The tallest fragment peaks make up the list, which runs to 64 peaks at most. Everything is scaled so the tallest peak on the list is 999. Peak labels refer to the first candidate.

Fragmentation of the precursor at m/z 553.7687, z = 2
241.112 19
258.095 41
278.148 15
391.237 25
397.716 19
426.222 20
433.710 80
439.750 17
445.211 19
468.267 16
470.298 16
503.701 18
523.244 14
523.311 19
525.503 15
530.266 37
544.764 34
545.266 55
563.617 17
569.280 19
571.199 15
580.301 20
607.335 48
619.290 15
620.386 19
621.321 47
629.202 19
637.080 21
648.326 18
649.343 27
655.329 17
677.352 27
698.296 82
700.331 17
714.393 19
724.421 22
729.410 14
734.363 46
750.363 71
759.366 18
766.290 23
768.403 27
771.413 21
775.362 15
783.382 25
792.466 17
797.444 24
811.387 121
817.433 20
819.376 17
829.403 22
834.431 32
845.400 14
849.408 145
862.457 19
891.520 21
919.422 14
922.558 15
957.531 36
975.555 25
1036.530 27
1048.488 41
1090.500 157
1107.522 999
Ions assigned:
* 278.148 = y2 +KM
* 391.237 = y3 +L
* 621.321 = y5 +TE
* 750.363 = y6 +E
* 849.408 = y7 +V
* 829.403 = b7
* 698.296 = b6-H2O
* 811.387 = b7-H2O
* 544.764 = p-H2O++
* 545.266 = p-NH3++
Leading candidate: QEVETELKM (confidence 99%)
Modifications: none
Chemical formula: C46H79N11O18S
Bonds covered: 5 of 8
Order not fixed by the main ion series: Q1-E2, T5-E6, K8-M9

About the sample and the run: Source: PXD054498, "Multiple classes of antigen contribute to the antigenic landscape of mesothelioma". The sample derives from Homo sapiens. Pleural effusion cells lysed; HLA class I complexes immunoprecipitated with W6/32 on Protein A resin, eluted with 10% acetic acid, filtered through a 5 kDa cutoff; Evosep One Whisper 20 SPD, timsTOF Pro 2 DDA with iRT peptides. The peptides went into the measurement without being digested by a protease. Instrument: Bruker Daltonics timsTOF series.